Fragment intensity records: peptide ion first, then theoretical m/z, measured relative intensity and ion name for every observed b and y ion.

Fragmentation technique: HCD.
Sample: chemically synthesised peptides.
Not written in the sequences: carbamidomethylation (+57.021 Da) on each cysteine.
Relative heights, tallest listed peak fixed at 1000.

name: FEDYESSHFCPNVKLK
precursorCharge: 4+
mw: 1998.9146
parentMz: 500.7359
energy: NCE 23
mz_values: [147.113, 260.197, 277.118, 349.732, 381.543, 388.292, 392.145, 410.553, 429.747, 439.564, 482.578, 487.360, 503.281, 536.933, 571.811, 575.275, 615.327, 618.289, 618.610, 658.843, 698.456, 723.364, 804.896]
intensity_values: [39, 24, 471, 44, 17, 36, 60, 11, 9, 54, 61, 32, 45, 196, 33, 1000, 57, 135, 133, 222, 55, 392, 36]
ion: ["y_1", "y_2", "b_2", "y_6 2+", "y_9 3+", "y_3", "b_3", "y_10 3+", "y_7 2+", "y_11 3+", "y_12 3+", "y_4", "y_8 2+", "y_13 3+", "y_9 2+", "y_14 3+", "y_10 2+", "y_15 3+", "b_15 3+", "y_11 2+", "y_6", "y_12 2+", "y_13 2+"]

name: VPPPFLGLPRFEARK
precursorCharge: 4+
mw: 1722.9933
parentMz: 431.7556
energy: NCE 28
mz_values: [147.113, 187.629, 197.128, 294.181, 301.843, 303.214, 339.538, 358.545, 374.251, 391.234, 396.240, 403.735, 445.263, 452.262, 477.614, 503.294, 508.804, 509.965, 537.314, 537.827, 538.302, 542.316, 593.856, 611.361, 650.362, 651.386, 667.391, 708.408, 715.917, 764.443]
intensity_values: [5, 10, 90, 38, 34, 1, 5, 4, 40, 102, 13, 4, 6, 531, 128, 3, 62, 665, 1000, 523, 344, 112, 224, 4, 6, 6, 61, 49, 146, 22]
ion: ["y_1", "y_3 2+", "b_2", "b_3", "y_7 3+", "y_2", "y_8 3+", "y_9 3+", "y_3", "b_4", "y_10 3+", "y_6 2+", "y_11 3+", "y_7 2+", "y_12 3+", "y_4", "y_8 2+", "y_13 3+", "y_9 2+", "b_10 2+", "b_5", "y_14 3+", "y_10 2+", "b_11 2+", "y_5", "b_6", "y_11 2+", "b_7", "y_12 2+", "y_13 2+"]

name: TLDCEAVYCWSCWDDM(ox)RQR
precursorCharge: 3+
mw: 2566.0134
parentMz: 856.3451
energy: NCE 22
mz_values: [175.119, 215.139, 303.178, 303.661, 330.166, 490.197, 591.743, 606.314, 619.239, 635.259, 690.276, 721.341, 728.298, 789.345, 808.314, 889.845, 939.379, 974.898, 1039.419, 1119.435, 1176.948, 1233.490]
intensity_values: [15, 241, 11, 13, 124, 33, 12, 34, 51, 35, 39, 25, 47, 36, 150, 565, 319, 447, 243, 326, 1000, 19]
ion: ["y_1", "b_2", "y_2", "y_4 2+", "b_3", "b_4", "y_8 2+", "y_4", "b_5", "y_9 2+", "b_6", "y_5", "y_10 2+", "b_7", "y_11 2+", "y_12 2+", "y_13 2+", "y_14 2+", "y_15 2+", "y_16 2+", "y_17 2+", "y_18 2+"]

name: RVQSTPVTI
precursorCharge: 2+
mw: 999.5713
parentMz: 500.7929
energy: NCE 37
mz_values: [132.102, 233.150, 256.177, 286.661, 384.235, 429.271, 435.246, 471.267, 572.315, 669.368, 768.436, 869.484]
intensity_values: [482, 886, 28, 35, 90, 49, 24, 115, 1000, 86, 622, 156]
ion: ["y_1", "y_2", "b_2", "b_5 2+", "b_3", "y_4", "b_8 2+", "b_4", "b_5", "b_6", "b_7", "b_8"]

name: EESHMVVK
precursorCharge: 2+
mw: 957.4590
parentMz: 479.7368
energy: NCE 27
mz_values: [147.113, 246.181, 350.694, 415.215, 700.381]
intensity_values: [1000, 334, 344, 403, 522]
ion: ["y_1", "y_2", "y_6 2+", "y_7 2+", "y_6"]

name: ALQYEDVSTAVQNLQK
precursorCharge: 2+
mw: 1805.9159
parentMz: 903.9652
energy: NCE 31
mz_values: [147.113, 185.128, 275.171, 313.187, 388.255, 476.250, 502.298, 605.293, 630.357, 720.320, 729.425, 800.462, 819.388, 901.510, 906.420, 988.542, 1087.611, 1202.638, 1331.680, 1494.743]
intensity_values: [122, 393, 164, 890, 139, 163, 360, 99, 434, 124, 366, 339, 112, 372, 26, 1000, 227, 445, 360, 312]
ion: ["y_1", "b_2", "y_2", "b_3", "y_3", "b_4", "y_4", "b_5", "y_5", "b_6", "y_6", "y_7", "b_7", "y_8", "b_8", "y_9", "y_10", "y_11", "y_12", "y_13"]

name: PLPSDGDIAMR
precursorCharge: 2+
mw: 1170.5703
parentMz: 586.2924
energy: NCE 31
mz_values: [175.119, 211.144, 377.197, 481.224, 490.281, 537.766, 605.308, 662.329, 777.356, 864.388, 961.441, 1074.525]
intensity_values: [28, 197, 33, 748, 136, 46, 8, 170, 154, 319, 1000, 27]
ion: ["y_1", "b_2", "y_3", "y_9 2+", "y_4", "y_10 2+", "y_5", "y_6", "y_7", "y_8", "y_9", "y_10"]